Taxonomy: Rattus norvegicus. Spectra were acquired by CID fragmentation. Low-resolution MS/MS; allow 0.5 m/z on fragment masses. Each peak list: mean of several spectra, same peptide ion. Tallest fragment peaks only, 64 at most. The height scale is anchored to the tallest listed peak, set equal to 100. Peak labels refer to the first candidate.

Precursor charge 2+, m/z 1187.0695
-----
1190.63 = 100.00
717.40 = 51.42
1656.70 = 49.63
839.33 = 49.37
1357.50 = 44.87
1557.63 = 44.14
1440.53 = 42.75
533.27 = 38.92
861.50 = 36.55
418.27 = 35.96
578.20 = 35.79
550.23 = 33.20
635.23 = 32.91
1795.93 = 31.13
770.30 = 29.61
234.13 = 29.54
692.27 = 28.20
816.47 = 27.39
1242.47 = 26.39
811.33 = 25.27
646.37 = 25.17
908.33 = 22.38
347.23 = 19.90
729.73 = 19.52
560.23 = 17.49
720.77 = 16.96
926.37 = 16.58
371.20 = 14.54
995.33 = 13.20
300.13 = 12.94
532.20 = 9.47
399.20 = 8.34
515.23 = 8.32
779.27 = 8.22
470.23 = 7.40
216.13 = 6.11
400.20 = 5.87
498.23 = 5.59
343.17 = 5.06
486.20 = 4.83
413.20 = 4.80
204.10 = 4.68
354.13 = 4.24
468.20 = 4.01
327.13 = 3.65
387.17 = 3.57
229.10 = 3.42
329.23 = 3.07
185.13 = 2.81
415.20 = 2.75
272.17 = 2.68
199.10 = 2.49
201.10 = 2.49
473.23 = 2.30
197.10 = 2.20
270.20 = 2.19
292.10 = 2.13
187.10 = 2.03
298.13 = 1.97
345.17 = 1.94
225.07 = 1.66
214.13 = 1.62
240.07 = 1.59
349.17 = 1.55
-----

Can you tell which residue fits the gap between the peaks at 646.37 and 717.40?
Measured gap 71.03 versus residue mass 71.04: a match to alanine (A).

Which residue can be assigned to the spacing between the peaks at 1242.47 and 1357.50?
The residue mass of aspartate (D) is 115.03, which matches the gap of 115.03.

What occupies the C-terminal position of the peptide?
The residue is lysine (K).

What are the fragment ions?
234.13 y2 +SK | 347.23 y3 +L | 418.27 y4 +A | 533.27 y5 +D | 646.37 y6 +L | 717.40 y7 +A | 816.47 y8 +V | 1795.93 y18 | 240.07 b2 +Q[Gln->pyro-Glu]Q | 354.13 b3 +N | 578.20 b5 +SH | 635.23 b6 +G | 692.27 b7 +G | 839.33 b8 +F | 926.37 b9 +S | 1242.47 b12 +STQ | 1357.50 b13 +D | 729.73 b14²⁺ +T | 1557.63 b15 +V | 779.27 b15²⁺ | 1656.70 b16 +V | 216.13 y2-H2O | 329.23 y3-H2O | 515.23 y5-H2O | 560.23 b5-H2O | 908.33 b9-H2O | 995.33 b10-H2O | 1440.53 b14-H2O | 720.77 b14-H2O²⁺ | 770.30 b15-H2O²⁺ | 413.20 a4 | 550.23 a5 | 811.33 a8

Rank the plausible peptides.
1. Q[Gln->pyro-Glu]QNSHGGFSSTQDTVVALDALSK (0.99)

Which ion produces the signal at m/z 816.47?
m/z 816.47 corresponds to y8, i.e. the last 8 residues (VALDALSK), charge 1+.

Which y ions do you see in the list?
y2, y3, y4, y5, y6, y7, y8 and y18.